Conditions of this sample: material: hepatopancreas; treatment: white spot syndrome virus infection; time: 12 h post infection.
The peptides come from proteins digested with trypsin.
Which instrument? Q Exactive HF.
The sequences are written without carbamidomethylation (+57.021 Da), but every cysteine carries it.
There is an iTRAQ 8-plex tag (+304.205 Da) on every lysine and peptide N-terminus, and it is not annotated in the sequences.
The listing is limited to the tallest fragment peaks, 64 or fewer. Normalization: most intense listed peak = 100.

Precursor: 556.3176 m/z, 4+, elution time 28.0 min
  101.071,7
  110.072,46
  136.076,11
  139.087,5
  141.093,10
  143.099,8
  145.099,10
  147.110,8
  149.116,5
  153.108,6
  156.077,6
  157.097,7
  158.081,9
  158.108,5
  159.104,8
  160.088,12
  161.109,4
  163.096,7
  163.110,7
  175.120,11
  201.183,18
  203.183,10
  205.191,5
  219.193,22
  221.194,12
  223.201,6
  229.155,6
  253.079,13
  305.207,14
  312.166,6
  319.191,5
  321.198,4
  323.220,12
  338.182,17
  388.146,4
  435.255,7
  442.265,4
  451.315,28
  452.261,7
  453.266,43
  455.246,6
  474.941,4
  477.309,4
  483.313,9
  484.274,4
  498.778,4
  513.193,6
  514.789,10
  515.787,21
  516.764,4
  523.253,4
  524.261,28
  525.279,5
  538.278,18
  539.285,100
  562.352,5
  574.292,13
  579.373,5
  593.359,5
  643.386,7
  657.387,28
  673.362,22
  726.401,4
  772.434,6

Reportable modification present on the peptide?
No, none to report.

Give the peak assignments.
175.120 is y1 +R, 574.292 is y6, 673.362 is y7 +V, 772.434 is y8 +V, 455.246 is y9²⁺ +H, 483.313 is b3²⁺ +KLD, 593.359 is b5²⁺ +YG, 657.387 is b6²⁺ +Q, 484.274 is b7³⁺ +H, 312.166 is y3-NH3, 539.285 is y11-NH3²⁺, 101.071 is imm. Q, 110.072 is imm. H, 136.076 is imm. Y

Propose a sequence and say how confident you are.
KLDYGQHVVSGTPGR
Posterior probability: 0.99